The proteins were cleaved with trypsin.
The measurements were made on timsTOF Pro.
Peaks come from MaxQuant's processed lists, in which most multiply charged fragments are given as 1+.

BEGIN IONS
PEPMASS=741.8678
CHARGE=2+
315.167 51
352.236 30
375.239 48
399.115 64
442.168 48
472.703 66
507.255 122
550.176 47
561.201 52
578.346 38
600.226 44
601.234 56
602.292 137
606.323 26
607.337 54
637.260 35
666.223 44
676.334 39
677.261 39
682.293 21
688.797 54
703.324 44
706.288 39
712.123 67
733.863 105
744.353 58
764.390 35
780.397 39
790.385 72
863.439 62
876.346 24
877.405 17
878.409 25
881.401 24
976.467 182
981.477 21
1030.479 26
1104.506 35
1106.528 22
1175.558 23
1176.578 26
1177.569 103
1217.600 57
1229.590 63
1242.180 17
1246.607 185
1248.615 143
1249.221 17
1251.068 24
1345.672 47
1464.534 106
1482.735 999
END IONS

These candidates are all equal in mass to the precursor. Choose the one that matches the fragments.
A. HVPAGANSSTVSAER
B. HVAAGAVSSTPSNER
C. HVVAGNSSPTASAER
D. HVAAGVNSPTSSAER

Which one? B, HVAAGAVSSTPSNER. The matched b and y ions number 2 for A, 9 for B, 2 for C and 4 for D.

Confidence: firm
Assignments: 315.167 int(GAVS); 602.292 y5; 703.324 y6; 780.397 b9; 863.439 b10-H2O; 877.405 y8; 976.467 y9; 1030.479 y10-NH3; 1104.506 y11; 1175.558 y12; 1229.590 y13-NH3; 1246.607 y13; 1345.672 y14; 1482.735 precursor